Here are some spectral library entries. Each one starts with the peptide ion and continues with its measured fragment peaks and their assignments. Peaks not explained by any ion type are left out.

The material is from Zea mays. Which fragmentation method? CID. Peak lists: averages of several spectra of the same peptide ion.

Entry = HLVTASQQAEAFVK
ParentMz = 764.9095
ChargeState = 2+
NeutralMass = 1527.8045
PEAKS
* 223.152 <31> = a2
* 246.180 <28> = y2
* 251.143 <38> = b2
* 332.199 <79> = b3-H2O
* 350.214 <68> = b3
* 393.238 <30> = y3
* 464.268 <36> = y4
* 468.742 <68> = b9++
* 522.293 <44> = b5
* 533.261 <32> = b10++
* 696.373 <28> = y13++
* 756.388 <100> = precursor-NH3++
* 865.446 <26> = b8
* 920.482 <28> = y8
* 1007.503 <75> = y9
* 1179.582 <26> = y11
* 1180.601 <24> = y11 13C
* 1283.604 <23> = b12
//
Posterior probability: 99%

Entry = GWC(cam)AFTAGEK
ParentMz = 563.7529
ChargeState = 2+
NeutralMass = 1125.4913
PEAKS
* 216.108 <5> = a2
* 244.103 <11> = b2
* 333.170 <7> = y3
* 404.131 <11> = b3
* 404.206 <9> = y4
* 442.196 <5> = y8++
* 480.183 <3> = internal-C(cam)AFT
* 505.253 <16> = y5
* 634.307 <6> = y6-H2O
* 652.319 <45> = y6
* 723.356 <65> = y7
* 865.372 <6> = y8-H2O
* 883.385 <100> = y8
//
Posterior probability: 99%

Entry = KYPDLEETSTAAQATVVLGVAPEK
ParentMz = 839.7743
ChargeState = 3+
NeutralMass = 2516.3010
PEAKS
* 373.199 <26> = y3
* 444.239 <28> = y4
* 504.239 <14> = b4
* 543.311 <17> = y5
* 573.772 <17> = b10-H2O++
* 600.326 <96> = y6
* 609.278 <24> = b11-H2O++
* 609.782 <26> = b11-NH3++
* 617.323 <21> = b5
* 653.807 <22> = b12++
* 713.410 <62> = y7
* 717.835 <18> = b13++
* 744.346 <18> = b14-H2O++
* 746.365 <16> = b6
* 753.352 <40> = b14++
* 794.871 <33> = b15-H2O++
* 795.367 <37> = b15-NH3++
* 803.871 <42> = b15++
* 812.476 <100> = y8
* 833.761 <17> = precursor-H2O+++
* 844.401 <18> = b16-H2O++
* 844.907 <21> = b16-NH3++
* 853.400 <12> = b16++
* 875.398 <17> = b7
* 911.542 <35> = y9
* 1007.517 <30> = y20++
* 1012.594 <48> = y10
* 1063.481 <13> = b9
* 1083.627 <38> = y11
* 1211.689 <19> = y12
* 1235.567 <12> = b11
//
Posterior probability: 99%

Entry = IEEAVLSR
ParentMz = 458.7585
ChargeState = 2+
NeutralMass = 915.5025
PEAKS
* 201.084 <4> = internal-EA
* 213.157 <2> = internal-VL
* 215.137 <24> = a2
* 241.080 <2> = internal-EE-H2O
* 243.131 <28> = b2
* 245.122 <6> = y2-NH3
* 259.092 <9> = internal-EE
* 262.149 <10> = y2
* 300.155 <7> = internal-EAV
* 312.118 <5> = internal-EEA-H2O
* 330.128 <10> = internal-EEA
* 358.206 <8> = y3-NH3
* 372.174 <10> = b3
* 375.232 <24> = y3
* 402.215 <2> = y7++
* 429.193 <4> = internal-EEAV
* 443.212 <4> = b4
* 474.301 <22> = y4
* 542.278 <2> = b5
* 545.337 <42> = y5
* 656.368 <7> = y6-H2O
* 674.377 <100> = y6
* 785.409 <8> = y7-H2O
* 803.419 <62> = y7
//
Posterior probability: 99%